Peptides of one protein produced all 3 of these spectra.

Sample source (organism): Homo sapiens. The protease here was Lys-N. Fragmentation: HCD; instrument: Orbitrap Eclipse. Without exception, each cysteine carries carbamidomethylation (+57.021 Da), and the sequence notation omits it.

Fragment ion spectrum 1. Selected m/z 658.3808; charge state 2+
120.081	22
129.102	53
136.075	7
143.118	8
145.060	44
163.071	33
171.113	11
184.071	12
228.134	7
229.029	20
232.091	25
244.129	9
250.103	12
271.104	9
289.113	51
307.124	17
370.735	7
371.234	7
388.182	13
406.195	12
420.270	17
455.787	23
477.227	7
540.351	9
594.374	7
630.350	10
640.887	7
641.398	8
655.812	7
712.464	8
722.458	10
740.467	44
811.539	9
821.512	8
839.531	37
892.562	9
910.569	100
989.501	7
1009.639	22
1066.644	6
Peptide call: KVLQATVVAVGSGS [secure]
Peak annotations:
120.081	22	unknown
129.102	53	unknown
136.075	7	unknown
143.118	8	int VA-CO
145.060	44	y2-H2O
163.071	33	y2
171.113	11	int VA
184.071	12	unknown
228.134	7	int AVG
229.029	20	unknown
232.091	25	y3-H2O
244.129	9	int VGS
250.103	12	y3
271.104	9	unknown
289.113	51	y4-H2O
307.124	17	y4
370.735	7	b7++
371.234	7	unknown
388.182	13	y5-H2O
406.195	12	y5
420.270	17	b8++
455.787	23	b9++
477.227	7	y6
540.351	9	b5
594.374	7	unknown
630.350	10	unknown
640.887	7	unknown
641.398	8	b6
655.812	7	unknown
712.464	8	unknown
722.458	10	b7-H2O
740.467	44	b7
811.539	9	a8
821.512	8	b8-H2O
839.531	37	b8
892.562	9	b9-H2O
910.569	100	b9
989.501	7	unknown
1009.639	22	b10
1066.644	6	unknown

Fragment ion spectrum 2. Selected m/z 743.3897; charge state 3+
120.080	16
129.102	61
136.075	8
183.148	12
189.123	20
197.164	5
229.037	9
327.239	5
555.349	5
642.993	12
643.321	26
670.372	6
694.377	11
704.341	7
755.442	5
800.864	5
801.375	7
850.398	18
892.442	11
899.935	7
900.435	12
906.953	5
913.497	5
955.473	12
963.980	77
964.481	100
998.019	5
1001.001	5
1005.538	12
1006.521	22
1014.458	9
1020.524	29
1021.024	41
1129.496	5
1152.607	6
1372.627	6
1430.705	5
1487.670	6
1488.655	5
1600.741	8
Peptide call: KVVLDDKDYFLFRDGDILG [secure]
Peak annotations:
120.080	16	imm. F
129.102	61	unknown
136.075	8	imm. Y
183.148	12	unknown
189.123	20	y2
197.164	5	unknown
229.037	9	unknown
327.239	5	b3
555.349	5	b5
642.993	12	unknown
643.321	26	unknown
670.372	6	b6
694.377	11	unknown
704.341	7	unknown
755.442	5	unknown
800.864	5	unknown
801.375	7	unknown
850.398	18	unknown
892.442	11	y8
899.935	7	unknown
900.435	12	unknown
906.953	5	unknown
913.497	5	b8
955.473	12	b16-NH3++
963.980	77	b16++
964.481	100	b16++ 13C
998.019	5	unknown
1001.001	5	y17++
1005.538	12	y9
1006.521	22	unknown
1014.458	9	unknown
1020.524	29	b17++
1021.024	41	b17++ 13C
1129.496	5	unknown
1152.607	6	y10
1372.627	6	unknown
1430.705	5	y12
1487.670	6	unknown
1488.655	5	unknown
1600.741	8	unknown

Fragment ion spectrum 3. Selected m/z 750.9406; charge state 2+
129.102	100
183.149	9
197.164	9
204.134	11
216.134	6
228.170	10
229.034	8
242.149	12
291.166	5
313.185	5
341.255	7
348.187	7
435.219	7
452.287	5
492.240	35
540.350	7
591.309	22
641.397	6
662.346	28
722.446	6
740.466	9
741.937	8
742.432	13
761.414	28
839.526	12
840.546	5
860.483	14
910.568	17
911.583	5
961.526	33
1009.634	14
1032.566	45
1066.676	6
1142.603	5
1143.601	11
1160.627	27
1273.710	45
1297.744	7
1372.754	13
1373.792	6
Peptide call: KVLQATVVAVGSGSKG [secure]
Peak annotations:
129.102	100	unknown
183.149	9	unknown
197.164	9	unknown
204.134	11	y2
216.134	6	int SK
228.170	10	b2
229.034	8	unknown
242.149	12	int LQ
291.166	5	y3
313.185	5	int LQA
341.255	7	b3
348.187	7	y4
435.219	7	y5
452.287	5	b4-NH3
492.240	35	y6
540.350	7	b5
591.309	22	y7
641.397	6	b6
662.346	28	y8
722.446	6	unknown
740.466	9	b7
741.937	8	prec-H2O++
742.432	13	prec-NH3++
761.414	28	y9
839.526	12	b8
840.546	5	unknown
860.483	14	y10
910.568	17	b9
911.583	5	unknown
961.526	33	y11
1009.634	14	b10
1032.566	45	y12
1066.676	6	unknown
1142.603	5	unknown
1143.601	11	y13-NH3
1160.627	27	y13
1273.710	45	y14
1297.744	7	b14
1372.754	13	unknown
1373.792	6	unknown

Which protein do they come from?
10 kDa heat shock protein, mitochondrial (HSPE1, P61604).

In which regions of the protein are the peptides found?
KVLQATVVAVGSGS (40-53), KVLQATVVAVGSGSKG (40-55), KVVLDDKDYFLFRDGDILG (80-98).

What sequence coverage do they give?
The covered part amounts to 35 of 102 residues (34%).